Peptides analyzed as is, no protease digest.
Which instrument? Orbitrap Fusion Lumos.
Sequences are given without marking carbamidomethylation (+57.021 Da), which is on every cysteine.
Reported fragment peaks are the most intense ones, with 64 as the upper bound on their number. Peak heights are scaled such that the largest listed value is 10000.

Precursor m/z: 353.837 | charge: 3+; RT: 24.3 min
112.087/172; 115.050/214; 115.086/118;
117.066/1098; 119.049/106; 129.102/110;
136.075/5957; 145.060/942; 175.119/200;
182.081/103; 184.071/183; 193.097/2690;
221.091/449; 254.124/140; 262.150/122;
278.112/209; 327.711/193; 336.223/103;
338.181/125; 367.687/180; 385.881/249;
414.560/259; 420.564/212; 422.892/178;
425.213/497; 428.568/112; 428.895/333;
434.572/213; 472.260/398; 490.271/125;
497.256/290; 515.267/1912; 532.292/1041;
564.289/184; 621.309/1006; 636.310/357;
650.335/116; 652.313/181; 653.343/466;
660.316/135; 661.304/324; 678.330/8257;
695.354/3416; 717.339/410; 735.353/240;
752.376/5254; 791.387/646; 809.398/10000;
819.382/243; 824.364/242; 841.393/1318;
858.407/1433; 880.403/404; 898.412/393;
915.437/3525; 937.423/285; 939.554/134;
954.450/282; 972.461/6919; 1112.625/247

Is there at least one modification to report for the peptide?
Nope.

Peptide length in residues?
Number of residues: 10.

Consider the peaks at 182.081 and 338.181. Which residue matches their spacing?
The gap equals 156.100 and corresponds to arginine (R), which has a residue mass of 156.101.

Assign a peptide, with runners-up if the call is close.
SGGYGGRSRY
Confidence: 99%
Other candidates: none found

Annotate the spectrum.
y_1 = 182.081, y_2 = 338.181, y_3 = 425.213, y_6 = 695.354, y_8 = 915.437, y_9 = 972.461, b_2 = 145.060, y_4-17 = 564.289, y_5-17 = 621.309, y_6-17 = 678.330, y_7-17 = 841.393, y_8-17 = 898.412, y_9-18 = 954.450, b_3-18 = 184.071, a_2 = 117.066, internal GG = 115.050, internal GY-28 = 193.097, internal GY = 221.091, internal GGY = 278.112, imm. R-17 = 112.087, imm. Y = 136.075

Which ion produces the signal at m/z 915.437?
Ion: y_8. m/z: 915.437. Corresponds to the last 8 residues (GYGGRSRY), charge 1+.

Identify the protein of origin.
Heterogeneous nuclear ribonucleoproteins A2/B1 (HNRNPA2B1, P22626, Homo sapiens), residues 344 to 353.